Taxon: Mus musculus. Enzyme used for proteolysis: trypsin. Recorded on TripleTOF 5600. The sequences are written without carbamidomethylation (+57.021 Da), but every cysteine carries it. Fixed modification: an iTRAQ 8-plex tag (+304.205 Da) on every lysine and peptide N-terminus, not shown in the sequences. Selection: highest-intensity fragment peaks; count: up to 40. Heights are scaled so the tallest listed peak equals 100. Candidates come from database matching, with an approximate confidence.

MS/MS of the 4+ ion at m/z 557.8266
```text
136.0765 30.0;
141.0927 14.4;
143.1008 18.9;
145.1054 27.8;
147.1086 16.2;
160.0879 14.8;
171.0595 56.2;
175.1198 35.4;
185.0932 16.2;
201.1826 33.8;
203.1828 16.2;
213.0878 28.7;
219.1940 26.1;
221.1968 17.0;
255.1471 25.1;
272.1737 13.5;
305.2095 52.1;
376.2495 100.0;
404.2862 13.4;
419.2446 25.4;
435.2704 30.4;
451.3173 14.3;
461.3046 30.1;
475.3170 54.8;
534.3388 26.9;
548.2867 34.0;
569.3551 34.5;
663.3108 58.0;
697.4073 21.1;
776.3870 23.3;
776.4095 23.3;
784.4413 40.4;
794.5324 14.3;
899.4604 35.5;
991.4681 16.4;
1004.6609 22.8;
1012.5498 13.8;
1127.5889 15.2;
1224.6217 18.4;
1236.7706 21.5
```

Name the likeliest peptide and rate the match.
AVPKPDLDSYVFLR (prob. 99%)

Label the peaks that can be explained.
| m/z | ion |
|---|---|
| 175.1198 | y1 +R |
| 435.2704 | y3 +FL |
| 534.3388 | y4 +V |
| 697.4073 | y5 +Y |
| 784.4413 | y6 +S |
| 899.4604 | y7 +D |
| 1012.5498 | y8 +L |
| 1127.5889 | y9 +D |
| 1224.6217 | y10 +P |
| 376.2495 | b1 +A |
| 475.3170 | b2 +V |
| 1004.6609 | b4 +PK |
| 136.0765 | Imm-Y |
| 305.2095 | tag ion |

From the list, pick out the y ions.
y1, y3, y4, y5, y6, y7, y8, y9 and y10.